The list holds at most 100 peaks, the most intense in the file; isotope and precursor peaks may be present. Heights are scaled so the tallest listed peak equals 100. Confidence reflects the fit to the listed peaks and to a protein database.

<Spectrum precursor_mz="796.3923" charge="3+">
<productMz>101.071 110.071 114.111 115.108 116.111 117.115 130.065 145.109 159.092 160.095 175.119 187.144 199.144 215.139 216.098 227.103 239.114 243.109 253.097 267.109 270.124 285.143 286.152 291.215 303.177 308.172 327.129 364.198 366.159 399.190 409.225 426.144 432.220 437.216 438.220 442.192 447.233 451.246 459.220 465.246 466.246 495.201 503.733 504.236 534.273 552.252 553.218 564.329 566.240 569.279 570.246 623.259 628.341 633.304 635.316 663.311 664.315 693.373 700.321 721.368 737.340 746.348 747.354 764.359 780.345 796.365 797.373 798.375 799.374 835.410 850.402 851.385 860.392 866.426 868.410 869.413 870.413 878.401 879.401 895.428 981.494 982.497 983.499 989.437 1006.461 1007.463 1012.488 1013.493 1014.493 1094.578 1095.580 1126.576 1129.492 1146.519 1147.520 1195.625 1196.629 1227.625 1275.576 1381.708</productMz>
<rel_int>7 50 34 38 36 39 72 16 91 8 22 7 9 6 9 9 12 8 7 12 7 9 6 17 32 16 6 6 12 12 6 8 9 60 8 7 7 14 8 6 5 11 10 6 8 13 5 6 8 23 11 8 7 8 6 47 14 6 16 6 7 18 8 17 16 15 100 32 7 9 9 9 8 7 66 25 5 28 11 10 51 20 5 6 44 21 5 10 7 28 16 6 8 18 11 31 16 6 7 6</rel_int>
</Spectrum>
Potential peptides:
1. (+144.10)-YEPETNQWTLIAPMHEQR | 0.99
Modifications: an iTRAQ 4-plex tag on the N-terminus
Monoisotopic mass: 2386.1498 Da
Cleavages seen: 17 of 17
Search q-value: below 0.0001
Protein: Kelch-like protein 10 (Klhl10, Q9D5V2)
Organism: Mus musculus
Neutral mass: 2386.155 Da
Identified fragments: y1 (175.12) | y2 (303.18) | y3 (432.22) | y4 (569.28) | y4^2+ (285.14) | y5 (700.32) | y6^2+ (399.19) | y7 (868.41) | y8 (981.49) | y9 (1094.58) | y10 (1195.63) | y11 (1381.71) | b1 (308.17) | b2 (437.22) | b3 (534.27) | b4 (663.31) | b5 (764.36) | b6 (878.40) | b7 (1006.46) | y2-17 (286.15) | y4-17 (552.25) | y6-17 (780.35) | y7-18 (850.40) | y7-17 (851.39) | b5-18 (746.35) | b6-18 (860.39) | b7-17 (989.44) | b9-18 (1275.58) | a2 (409.23) | a4 (635.32) | TL-28 internal (187.14) | TL internal (215.14) | TN internal (216.10) | EP internal (227.10) | HE-28 internal (239.11) | NQ internal (243.11) | HE internal (267.11) | PMH internal (366.16) | PETN internal (442.19) | PMHE internal (495.20) | PMHEQ internal (623.26) | immonium Q (101.07) | immonium H (110.07) | immonium W (159.09) | tag ion (145.11) | reporter (114.11) | reporter (115.11) | reporter (116.11) | reporter (117.12) | immonium W M+1 (160.10) | b2 M+1 (438.22) | b4 M+1 (664.32) | b5-18 M+1 (747.35) | y7 M+1 (869.41) | y7 M+2 (870.41) | b6 M+1 (879.40) | y8 M+1 (982.50) | y8 M+2 (983.50) | b7 M+1 (1007.46) | y9 M+1 (1095.58) | y10 M+1 (1196.63)

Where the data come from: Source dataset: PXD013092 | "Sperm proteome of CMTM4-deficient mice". organism=Mus musculus. The sample: material: sperm; itraq mix: Cmtm4 knockout and wild type. Proteins were digested with trypsin. The instrument was Q Exactive.